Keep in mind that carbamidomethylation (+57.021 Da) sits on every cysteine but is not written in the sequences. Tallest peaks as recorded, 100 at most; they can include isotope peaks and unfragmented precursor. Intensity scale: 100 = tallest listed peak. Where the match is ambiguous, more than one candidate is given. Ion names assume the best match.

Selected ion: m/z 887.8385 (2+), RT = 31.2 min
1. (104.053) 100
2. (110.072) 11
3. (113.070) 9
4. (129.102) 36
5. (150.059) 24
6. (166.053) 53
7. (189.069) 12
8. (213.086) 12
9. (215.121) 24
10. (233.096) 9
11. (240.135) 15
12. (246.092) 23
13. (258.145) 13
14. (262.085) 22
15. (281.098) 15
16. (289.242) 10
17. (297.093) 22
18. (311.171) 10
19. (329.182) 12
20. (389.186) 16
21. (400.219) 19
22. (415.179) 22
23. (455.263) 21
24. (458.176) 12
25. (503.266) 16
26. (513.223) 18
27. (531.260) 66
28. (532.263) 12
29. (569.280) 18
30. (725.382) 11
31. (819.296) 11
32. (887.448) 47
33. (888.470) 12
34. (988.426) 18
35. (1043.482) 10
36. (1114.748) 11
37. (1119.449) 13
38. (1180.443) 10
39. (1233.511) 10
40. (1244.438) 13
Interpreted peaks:
166.053: y1 +M(+15.99)
297.093: y2 +M
1244.438: y13
258.145: b2 +KE
329.182: b3 +A
400.219: b4 +A
531.260: b5 +M
988.426: b10
1119.449: b11 +M
1233.511: b13 +GG
233.096: y2-CH4SO
240.135: b2-H2O
311.171: b3-H2O
503.266: a5
189.069: internal MG
213.086: internal PD
246.092: internal MGG
104.053: immonium M
532.263: b5 M+1
Suggested sequence: KEAAMPDMGGMGGMGGMM(+15.99)
Reliability: weak
Other possibilities: KEAAMPDMGGMGGM(+15.99)GGMM [very weak]; KEAAMPDMGGMGGMGGM(+15.99)M [very weak]
Protein's organism: Vibrio anguillarum; Neutral mass: 1773.662 Da

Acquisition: The study's record names Vibrio anguillarum and Elsinorevirus NO16. Recorded for this sample: material: SDS-PAGE gel band (60 kDa) of purified phage preparation; extract: in-gel trypsin digestion. Enzyme: trypsin. Instrument used: Orbitrap Exploris 240. Fragmentation used: HCD.